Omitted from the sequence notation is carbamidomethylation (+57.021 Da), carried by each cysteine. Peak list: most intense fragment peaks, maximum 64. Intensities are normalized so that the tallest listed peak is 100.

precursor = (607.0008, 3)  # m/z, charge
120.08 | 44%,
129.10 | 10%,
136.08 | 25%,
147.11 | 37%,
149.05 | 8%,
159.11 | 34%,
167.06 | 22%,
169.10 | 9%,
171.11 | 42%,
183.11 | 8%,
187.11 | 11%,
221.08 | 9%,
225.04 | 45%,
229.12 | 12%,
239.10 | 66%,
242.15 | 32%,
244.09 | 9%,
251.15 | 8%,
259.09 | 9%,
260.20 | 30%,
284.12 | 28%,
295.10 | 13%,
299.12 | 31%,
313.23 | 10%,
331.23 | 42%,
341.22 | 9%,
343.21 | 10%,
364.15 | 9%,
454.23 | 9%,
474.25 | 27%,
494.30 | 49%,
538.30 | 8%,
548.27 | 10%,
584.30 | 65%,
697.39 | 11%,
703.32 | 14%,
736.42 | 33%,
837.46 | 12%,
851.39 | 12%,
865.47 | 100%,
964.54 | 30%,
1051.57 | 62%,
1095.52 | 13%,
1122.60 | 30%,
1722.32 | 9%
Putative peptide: IGAVAGDLASVEEIYALK
Match probability: 99%
Other contenders: none
Molecular formula: C82H135N19O27
Monoisotopic mass: 1817.9775 Da
Matched intensity: 65%
Backbone bonds with an ion: 13 of 17
Protein: NADH-quinone oxidoreductase (nuoG, Q57DU5)
Location: 316-333
Neutral mass: 1817.981 Da
Stretches of unproven order: I1-G2, A5-D7, E13-I14
Ions assigned: 147.11 (y1); 260.20 (y2); 331.23 (y3); 494.30 (y4); 736.42 (y6); 865.47 (y7); 964.54 (y8); 1051.57 (y9); 1122.60 (y10); 171.11 (b2); 242.15 (b3); 341.22 (b4); 584.30 (b7); 697.39 (b8); 129.10 (y1-H2O); 474.25 (y8-NH3++); 837.46 (b10-H2O); 159.11 (internal-SV-CO); 169.10 (internal-SV-H2O); 187.11 (internal-SV); 229.12 (internal-DL); 244.09 (internal-AGD); 259.09 (internal-EE); 136.08 (immonium Y)

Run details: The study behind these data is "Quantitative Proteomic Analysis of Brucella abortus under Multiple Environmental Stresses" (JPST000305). Organism: Brucella abortus. Recorded for this sample: strain: 104-M; material: cells. Enzyme: trypsin. Spectra from Q Exactive.